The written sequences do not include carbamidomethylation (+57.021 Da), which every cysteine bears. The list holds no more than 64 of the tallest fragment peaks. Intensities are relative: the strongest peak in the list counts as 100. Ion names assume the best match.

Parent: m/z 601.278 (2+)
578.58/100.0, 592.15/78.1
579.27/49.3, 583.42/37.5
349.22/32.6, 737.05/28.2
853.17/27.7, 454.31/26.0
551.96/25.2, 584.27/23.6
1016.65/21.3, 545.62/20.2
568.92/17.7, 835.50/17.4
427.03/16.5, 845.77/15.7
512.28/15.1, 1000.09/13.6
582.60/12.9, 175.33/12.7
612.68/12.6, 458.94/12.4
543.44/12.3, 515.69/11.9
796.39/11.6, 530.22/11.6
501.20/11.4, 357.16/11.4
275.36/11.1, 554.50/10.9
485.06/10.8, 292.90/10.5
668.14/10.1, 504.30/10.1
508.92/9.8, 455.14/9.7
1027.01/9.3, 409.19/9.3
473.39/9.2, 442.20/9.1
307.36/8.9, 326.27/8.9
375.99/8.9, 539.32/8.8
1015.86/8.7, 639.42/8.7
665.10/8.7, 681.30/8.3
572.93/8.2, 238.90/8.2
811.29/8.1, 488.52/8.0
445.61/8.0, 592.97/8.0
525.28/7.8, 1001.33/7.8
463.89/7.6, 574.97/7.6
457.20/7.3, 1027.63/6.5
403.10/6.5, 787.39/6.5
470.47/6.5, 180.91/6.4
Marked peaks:
y1 +R 175.33
y4 +SEI 504.30
y6 +YE 796.39
y8 +YG 1016.65
y8++ 508.92
b3 +NAY 349.22
b9 1027.63
b6-NH3 681.30
precursor-H2O++ 592.15
Candidate: NAYGYESEIR - 0.98
Modifications: none | Molecular formula: C52H76N14O19 | Monoisotopic mass: 1200.5411 Da | Matched intensity: 19% | Bond coverage: 5 of 9 | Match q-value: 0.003 | Organism: Trichococcus patagoniensis | Order not fixed by the main ion series: N1-A2, Y5-E6, S7-I9

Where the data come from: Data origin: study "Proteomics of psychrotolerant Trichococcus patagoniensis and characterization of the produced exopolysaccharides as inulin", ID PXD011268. Species sampled: Trichococcus patagoniensis. Experimental condition: strain: DSM 18806T; material: cells; treatment: growth at 30 °C; extract: French press lysate, in-gel tryptic digest; fraction: gel slice a. Digestion was done with trypsin. The instrument in this experiment was LTQ Orbitrap; ions were fragmented by CID. Fragments were measured at unit resolution, so match them within 0.5 m/z.